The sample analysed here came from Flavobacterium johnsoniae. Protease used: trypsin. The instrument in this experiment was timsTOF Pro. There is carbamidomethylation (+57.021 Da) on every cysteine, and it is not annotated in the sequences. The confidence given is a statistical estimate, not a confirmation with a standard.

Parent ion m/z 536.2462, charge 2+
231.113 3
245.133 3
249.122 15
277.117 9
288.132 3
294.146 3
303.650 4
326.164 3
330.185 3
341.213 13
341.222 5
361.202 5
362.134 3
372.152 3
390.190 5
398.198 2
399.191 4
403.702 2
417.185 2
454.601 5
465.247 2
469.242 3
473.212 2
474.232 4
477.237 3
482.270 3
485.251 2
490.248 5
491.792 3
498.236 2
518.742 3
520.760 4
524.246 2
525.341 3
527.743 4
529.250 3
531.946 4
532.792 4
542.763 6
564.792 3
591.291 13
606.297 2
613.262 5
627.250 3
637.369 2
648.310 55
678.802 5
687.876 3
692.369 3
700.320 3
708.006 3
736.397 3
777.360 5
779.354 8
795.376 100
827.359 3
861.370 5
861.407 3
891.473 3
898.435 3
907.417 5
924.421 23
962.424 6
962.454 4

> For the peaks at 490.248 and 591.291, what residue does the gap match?
Peak-to-peak difference 101.043; matches threonine (T), residue mass 101.048.

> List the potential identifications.
FEFGTEWR (confidence 0.99)

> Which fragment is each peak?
{"249.122": "a2", "277.117": "b2", "361.202": "y2", "398.198": "y6++", "473.212": "y3-NH3", "490.248": "y3", "527.743": "precursor-NH3++", "591.291": "y4", "648.310": "y5", "777.360": "y6-H2O", "795.376": "y6", "924.421": "y7"}